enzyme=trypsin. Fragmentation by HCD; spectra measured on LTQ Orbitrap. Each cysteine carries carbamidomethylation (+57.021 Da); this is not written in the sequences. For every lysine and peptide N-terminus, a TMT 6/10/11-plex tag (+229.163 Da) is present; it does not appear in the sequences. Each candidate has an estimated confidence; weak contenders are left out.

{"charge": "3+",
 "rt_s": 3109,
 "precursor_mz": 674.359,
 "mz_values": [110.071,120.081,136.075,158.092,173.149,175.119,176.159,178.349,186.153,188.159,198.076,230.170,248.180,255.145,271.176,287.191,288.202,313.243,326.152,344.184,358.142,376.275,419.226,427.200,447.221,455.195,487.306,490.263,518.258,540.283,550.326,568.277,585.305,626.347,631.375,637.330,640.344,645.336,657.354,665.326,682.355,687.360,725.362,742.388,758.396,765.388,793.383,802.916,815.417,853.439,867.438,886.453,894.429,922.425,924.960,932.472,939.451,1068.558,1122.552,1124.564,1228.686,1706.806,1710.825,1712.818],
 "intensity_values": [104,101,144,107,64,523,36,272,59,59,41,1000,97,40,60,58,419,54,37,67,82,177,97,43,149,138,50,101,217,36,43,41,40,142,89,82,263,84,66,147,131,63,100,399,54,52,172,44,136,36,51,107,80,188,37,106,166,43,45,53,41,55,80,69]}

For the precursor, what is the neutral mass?
In daltons, 2020.055, from (m/z − 1.00728) × 3.

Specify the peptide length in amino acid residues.
Its length is 13 residues.

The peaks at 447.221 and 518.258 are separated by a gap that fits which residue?
A residue mass of 71.037, that of alanine (A), matches the observed gap of 71.037.

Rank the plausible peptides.
GCAFQEKPPMEIR
Estimated probability: 0.99
Also possible: none close

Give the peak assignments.
120.081  F immonium
158.092  y1-NH3
175.119  y1
230.170  cleaved tag
271.176  y2-NH3
287.191  b1
288.202  y2
326.152  internal PPM
358.142  internal PME
419.226  a2
447.221  b2
455.195  internal PPME
487.306  internal EK
490.263  a3
518.258  b3
550.326  y7++
568.277  internal PPMEI
637.330  a4
640.344  b7++
645.336  y5
665.326  b4
725.362  y6-NH3
742.388  y6
765.388  a5
793.383  b5
802.916  b10++
867.438  b11++
894.429  a6
922.425  b6
1228.686  y8

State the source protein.
Vasculin-like protein 1 (GPBP1L1, Q9HC44, Homo sapiens), residues 129 to 141.

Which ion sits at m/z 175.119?
The peak at m/z 175.119 is y1: the last residue (R), charge 1+.

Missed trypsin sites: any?
None were missed.

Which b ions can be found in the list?
b1, b2, b3, b4, b5, b6, b7, b10 and b11.